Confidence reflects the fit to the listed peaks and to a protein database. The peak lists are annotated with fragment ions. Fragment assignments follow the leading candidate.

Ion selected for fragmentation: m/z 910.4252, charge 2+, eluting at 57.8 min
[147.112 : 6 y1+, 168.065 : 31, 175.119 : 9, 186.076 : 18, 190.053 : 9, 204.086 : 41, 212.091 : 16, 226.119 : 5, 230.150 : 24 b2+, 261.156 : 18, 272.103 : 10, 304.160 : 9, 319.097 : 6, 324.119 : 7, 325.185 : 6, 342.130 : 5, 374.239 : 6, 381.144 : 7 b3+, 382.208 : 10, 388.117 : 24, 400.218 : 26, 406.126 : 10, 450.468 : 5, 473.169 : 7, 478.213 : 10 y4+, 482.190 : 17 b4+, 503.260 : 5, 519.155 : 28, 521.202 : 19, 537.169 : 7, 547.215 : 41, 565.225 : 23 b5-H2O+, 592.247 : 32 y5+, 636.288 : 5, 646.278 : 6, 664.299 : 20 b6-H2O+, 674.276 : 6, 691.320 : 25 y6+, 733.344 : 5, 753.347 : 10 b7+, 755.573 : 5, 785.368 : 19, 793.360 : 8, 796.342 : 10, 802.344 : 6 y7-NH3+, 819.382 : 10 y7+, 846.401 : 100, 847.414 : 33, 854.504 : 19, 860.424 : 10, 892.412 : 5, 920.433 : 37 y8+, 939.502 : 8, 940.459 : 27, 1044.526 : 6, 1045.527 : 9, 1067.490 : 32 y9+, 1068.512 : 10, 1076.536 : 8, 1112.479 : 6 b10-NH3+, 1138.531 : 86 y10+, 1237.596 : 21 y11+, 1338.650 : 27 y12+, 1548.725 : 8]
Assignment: KTC[Trioxidation]TTVAFTQVNSEDK [moderate]

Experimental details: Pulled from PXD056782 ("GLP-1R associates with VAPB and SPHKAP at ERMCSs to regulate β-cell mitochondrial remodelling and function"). Sample organism: Rattus norvegicus. Sample details: material: beta cell line (insulinoma cells); extract: anti-FLAG co-immunoprecipitate, on-bead tryptic digest. Protease: trypsin. Which instrument and fragmentation? Q Exactive and HCD.